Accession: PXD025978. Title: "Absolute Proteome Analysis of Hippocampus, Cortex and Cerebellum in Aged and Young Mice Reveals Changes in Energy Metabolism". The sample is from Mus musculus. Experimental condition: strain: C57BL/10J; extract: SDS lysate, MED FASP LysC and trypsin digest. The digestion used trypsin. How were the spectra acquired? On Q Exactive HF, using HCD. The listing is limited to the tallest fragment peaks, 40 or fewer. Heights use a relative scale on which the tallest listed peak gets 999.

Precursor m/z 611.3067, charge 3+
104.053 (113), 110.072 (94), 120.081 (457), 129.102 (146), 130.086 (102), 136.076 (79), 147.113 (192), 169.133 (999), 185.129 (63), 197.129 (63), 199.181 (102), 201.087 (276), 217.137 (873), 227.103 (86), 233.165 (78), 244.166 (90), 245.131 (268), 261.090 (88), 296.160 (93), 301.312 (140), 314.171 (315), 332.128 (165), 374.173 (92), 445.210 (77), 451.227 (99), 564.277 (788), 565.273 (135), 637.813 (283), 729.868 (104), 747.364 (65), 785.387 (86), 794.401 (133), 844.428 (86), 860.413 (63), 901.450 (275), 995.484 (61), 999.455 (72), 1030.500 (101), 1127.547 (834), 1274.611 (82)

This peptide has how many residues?
Its length is 15 residues.

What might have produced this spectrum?
LMEALFPEGPERWEK
Certainty: 0.99

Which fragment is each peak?
104.053 imm(M), 120.081 imm(F), 129.102 y1-H2O, 130.086 y1-NH3, 147.113 y1, 185.129 AL internal, 201.087 EA internal, 217.137 a2, 227.103 PE internal, 245.131 b2, 261.090 ME internal, 296.160 EAL-H2O internal, 314.171 EAL internal, 332.128 MEA internal, 374.173 b3, 445.210 b4, 451.227 y7^2, 564.277 y9^2, 637.813 y10^2, 729.868 y12^2, 785.387 y13-H2O^2, 794.401 y13^2, 844.428 y6, 901.450 y7, 1030.500 y8, 1127.547 y9, 1274.611 y10

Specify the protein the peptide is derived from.
Rho guanine nucleotide exchange factor 2 (Arhgef2, Q60875), residues 761 to 775.

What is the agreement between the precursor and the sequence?
From the calculated m/z, 611.3064, an error of +0.4 ppm follows.

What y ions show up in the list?
y1, y6, y7, y8, y9, y10, y12 and y13.